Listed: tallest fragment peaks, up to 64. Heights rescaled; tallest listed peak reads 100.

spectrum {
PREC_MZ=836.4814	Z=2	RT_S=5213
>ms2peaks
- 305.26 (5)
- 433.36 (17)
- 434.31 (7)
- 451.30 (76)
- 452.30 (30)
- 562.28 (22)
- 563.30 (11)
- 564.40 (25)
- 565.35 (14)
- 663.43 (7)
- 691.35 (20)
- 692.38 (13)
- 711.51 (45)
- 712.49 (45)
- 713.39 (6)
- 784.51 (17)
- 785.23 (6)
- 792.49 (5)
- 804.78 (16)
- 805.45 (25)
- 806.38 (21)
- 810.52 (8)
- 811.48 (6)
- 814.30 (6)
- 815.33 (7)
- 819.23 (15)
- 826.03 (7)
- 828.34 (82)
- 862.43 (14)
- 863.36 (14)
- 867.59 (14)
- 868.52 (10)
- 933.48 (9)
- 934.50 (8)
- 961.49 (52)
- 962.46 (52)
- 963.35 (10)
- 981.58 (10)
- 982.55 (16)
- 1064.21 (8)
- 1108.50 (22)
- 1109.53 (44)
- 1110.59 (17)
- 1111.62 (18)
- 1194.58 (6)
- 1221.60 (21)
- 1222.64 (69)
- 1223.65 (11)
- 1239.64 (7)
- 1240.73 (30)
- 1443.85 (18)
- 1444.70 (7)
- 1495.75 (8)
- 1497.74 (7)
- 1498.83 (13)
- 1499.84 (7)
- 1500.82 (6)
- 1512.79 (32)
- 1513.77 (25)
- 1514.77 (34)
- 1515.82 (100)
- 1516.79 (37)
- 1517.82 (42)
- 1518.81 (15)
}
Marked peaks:
mz,ion
451.30,y1 +K[TMTpro]
564.40,y2 +I
711.51,y3 +F
810.52,y4 +V
867.59,y5 +G
981.58,y6 +N
1239.64,y8 +EE
562.28,b2 +[TMTpro]-QE
691.35,b3 +E
805.45,b4 +N
862.43,b5 +G
961.49,b6 +V
1108.50,b7 +F
1221.60,b8 +I
792.49,y4-H2O
1222.64,y8-NH3
663.43,a3
933.48,a6
433.36,b1 or y1-H2O
828.34,parent-NH3²⁺
452.30,y1 iso1
563.30,b2 iso1
868.52,y5 iso1
1223.65,y8-NH3 iso1
Candidates, best first: {"[TMTpro]-QEENGVFIK[TMTpro]": "99%"}
Modifications: a TMTpro tag on the N-terminus and a TMTpro tag on K9
Monoisotopic mass: 1670.9489 Da
Matched intensity: 44%
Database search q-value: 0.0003
Protein: tRNA (guanine(27)-N(2))-dimethyltransferase (TRMT1L, Q7Z2T5)
Species: Homo sapiens
Order taken from the database: none

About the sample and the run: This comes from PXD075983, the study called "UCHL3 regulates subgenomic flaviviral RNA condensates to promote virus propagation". organism=Homo sapiens. Recorded for this sample: strain: HEK293; material: streptavidin pulldown of cell lysate; extract: biotinylated proteins (BASU proximity labelling, streptavidin enrichment); mixed conditions: ZIKV sfRNA-BoxB or control RNA motif, Zika virus or mock infection. The digestion used trypsin. For these measurements the instrument was Q Exactive HF and fragmentation was done by CID. Fragment tolerance: 0.5 m/z.